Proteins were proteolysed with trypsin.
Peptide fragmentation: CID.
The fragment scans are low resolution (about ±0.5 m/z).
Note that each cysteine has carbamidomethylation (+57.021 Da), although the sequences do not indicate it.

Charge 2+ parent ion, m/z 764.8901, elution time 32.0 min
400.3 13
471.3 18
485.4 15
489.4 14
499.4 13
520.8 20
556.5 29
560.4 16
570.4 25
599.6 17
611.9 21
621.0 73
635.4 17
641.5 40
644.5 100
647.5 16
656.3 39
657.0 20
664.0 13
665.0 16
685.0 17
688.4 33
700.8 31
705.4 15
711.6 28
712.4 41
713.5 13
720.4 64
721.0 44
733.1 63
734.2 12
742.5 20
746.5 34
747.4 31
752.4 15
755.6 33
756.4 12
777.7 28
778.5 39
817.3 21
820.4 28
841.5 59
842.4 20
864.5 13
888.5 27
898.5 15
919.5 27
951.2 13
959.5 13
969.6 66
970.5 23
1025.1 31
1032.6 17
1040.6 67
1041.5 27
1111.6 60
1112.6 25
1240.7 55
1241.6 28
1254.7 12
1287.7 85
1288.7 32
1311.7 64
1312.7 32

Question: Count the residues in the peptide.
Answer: Residue count: 17.

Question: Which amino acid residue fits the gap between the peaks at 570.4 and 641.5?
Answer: Observed difference: 71.1. Matching residue: alanine (A). Residue mass: 71.0.

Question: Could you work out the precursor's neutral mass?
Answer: 1527.766 Da [(m/z − 1.00728) × 2].

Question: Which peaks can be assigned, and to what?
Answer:
621.0	b14++
1040.6	b12+
969.6	b11+
720.4	b16++
1311.7	b15+
1111.6	b13+
841.5	b9+
1240.7	b14+
712.4	b8+
641.5	b7+
656.3	b15++
755.6	p-H2O++
688.4	y8+
1312.7	b15+ isotope
556.5	b13++
1241.6	b14+ isotope
1041.5	b12+ isotope
888.5	y10+
1112.6	b13+ isotope
570.4	b6+
970.5	b11+ isotope
817.3	y9+
520.8	b12++
842.4	b9+ isotope
471.3	y5-H2O+ or a5+
560.4	y6+
898.5	b10+
485.4	b11++
489.4	y5+
959.5	y11+
400.3	a4+
713.5	b8+ isotope
499.4	b5+

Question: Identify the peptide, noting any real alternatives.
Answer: RALSAAAAEGAAAEAQA (confidence 99%)

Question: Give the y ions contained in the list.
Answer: y5, y6, y8, y9, y10 and y11.

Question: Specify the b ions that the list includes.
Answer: b5, b6, b7, b8, b9, b10, b11, b12, b13, b14, b15 and b16.

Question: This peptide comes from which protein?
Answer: Thiamine thiazole synthase, chloroplastic (THI1, A8J9T5), residues 341 to 357.

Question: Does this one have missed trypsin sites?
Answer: 1 altogether: after R1.